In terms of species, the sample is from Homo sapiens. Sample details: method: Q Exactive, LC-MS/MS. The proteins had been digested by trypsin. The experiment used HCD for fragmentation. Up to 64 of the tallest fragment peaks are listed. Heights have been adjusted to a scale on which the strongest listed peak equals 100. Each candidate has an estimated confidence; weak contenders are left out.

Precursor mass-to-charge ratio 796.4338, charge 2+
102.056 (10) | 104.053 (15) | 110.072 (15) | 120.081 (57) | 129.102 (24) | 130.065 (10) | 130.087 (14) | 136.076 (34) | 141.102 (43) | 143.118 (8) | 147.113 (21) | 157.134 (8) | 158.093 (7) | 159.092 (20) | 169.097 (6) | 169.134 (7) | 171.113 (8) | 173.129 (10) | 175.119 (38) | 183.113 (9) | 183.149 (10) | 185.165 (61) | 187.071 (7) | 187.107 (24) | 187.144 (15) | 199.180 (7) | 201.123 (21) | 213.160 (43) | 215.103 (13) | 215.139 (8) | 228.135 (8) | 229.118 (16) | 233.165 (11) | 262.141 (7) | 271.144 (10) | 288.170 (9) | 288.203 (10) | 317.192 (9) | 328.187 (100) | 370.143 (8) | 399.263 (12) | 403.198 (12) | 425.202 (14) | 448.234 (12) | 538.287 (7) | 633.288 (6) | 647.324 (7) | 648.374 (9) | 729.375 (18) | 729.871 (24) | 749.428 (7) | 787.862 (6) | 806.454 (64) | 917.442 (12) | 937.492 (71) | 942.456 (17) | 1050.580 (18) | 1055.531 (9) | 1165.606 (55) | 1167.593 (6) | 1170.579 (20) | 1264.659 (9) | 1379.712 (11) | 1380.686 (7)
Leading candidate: VLDVN[Deamidated]LMGTFNVIR 99%
PTMs: deamidation on N5 | Calculated monoisotopic mass: 1590.8440 Da | Error: +5.7 ppm | Share of listed intensity explained: 55% | Cleavages seen: 10 of 13 | From protein: 3-hydroxyacyl-CoA dehydrogenase type-2 (HSD17B10, Q99714) | Position in protein: 117-130 | Observed mass: 1590.853 Da | Order not shown by the fragments: V1-L2, F10-V12
Explained peaks: 104.053 (immonium M) | 120.081 (immonium F) | 158.093 (y1-NH3+) | 175.119 (y1+) | 185.165 (a2+) | 187.107 (internal DV-CO) | 201.123 (internal LD-CO) | 213.160 (b2+) | 215.103 (internal DV) | 229.118 (internal LD) | 288.203 (y2+) | 328.187 (b3+) | 403.198 (internal LMGT) | 648.374 (y5+) | 749.428 (y6+) | 806.454 (y7+) | 937.492 (y8+) | 1050.580 (y9+) | 1165.606 (y10+) | 1264.659 (y11+) | 1379.712 (y12+)